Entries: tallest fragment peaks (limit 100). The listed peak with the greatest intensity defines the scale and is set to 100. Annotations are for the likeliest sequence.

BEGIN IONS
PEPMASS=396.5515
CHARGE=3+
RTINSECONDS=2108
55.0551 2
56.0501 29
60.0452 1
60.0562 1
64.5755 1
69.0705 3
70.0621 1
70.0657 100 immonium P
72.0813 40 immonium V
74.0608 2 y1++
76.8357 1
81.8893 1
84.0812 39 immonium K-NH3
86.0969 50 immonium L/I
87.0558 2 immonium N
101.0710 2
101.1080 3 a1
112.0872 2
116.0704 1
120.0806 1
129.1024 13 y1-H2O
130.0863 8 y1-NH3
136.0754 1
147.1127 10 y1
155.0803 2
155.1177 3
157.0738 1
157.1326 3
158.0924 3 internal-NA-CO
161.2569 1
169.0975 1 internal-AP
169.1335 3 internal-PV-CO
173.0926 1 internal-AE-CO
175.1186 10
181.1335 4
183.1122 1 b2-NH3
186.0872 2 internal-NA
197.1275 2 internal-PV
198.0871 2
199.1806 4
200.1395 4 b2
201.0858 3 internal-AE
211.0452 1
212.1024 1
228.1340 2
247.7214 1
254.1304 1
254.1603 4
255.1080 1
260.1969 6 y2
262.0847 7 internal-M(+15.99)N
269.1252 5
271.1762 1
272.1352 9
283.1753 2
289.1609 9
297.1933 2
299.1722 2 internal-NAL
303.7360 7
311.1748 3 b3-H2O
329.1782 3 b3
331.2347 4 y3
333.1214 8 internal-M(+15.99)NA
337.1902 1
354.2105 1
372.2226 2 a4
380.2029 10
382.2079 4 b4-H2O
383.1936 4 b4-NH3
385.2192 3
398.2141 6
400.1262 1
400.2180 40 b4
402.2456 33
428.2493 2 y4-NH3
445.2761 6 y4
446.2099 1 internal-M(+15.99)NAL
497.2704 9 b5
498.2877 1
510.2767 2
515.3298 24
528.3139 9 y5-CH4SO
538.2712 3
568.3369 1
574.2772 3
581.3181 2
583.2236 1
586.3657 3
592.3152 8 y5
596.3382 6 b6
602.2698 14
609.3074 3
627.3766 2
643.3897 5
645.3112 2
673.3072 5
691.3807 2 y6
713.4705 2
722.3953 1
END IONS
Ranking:
1. KAEAPVM(+15.99)NALK	firm
Modifications: oxidation on M7 | Molecular formula: C51H90N14O16S | Calculated mass: 1186.6380 Da | Mass error: -4.5 ppm | Share of listed intensity explained: 62% | Bonds covered: 9 of 10 | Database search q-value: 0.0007 | Species: Fructobacillus tropaeoli | Residues whose order the peaks leave open: K1-A2

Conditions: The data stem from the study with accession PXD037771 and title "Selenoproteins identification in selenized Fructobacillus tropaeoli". organism=Fructobacillus tropaeoli. The study examines how the lactic acid bacterium Fructobacillus tropaeoli CRL 2034 makes selenoproteins. Cells were grown with 0 or 5 ppm selenium, and their cell-free extracts were separated by size-exclusion chromatography with selenium detection by ICP-MS. The main selenium peak was then digested and analysed by shotgun proteomics. Conditions of this sample: strain: CRL 2034; material: cell-free extract; medium: MRSf; time: 24 h growth; extract: size-exclusion chromatography selenium peak fraction, trypsin digest. Protease for the digest: trypsin. Instrument and fragmentation method: Q Exactive HF, HCD.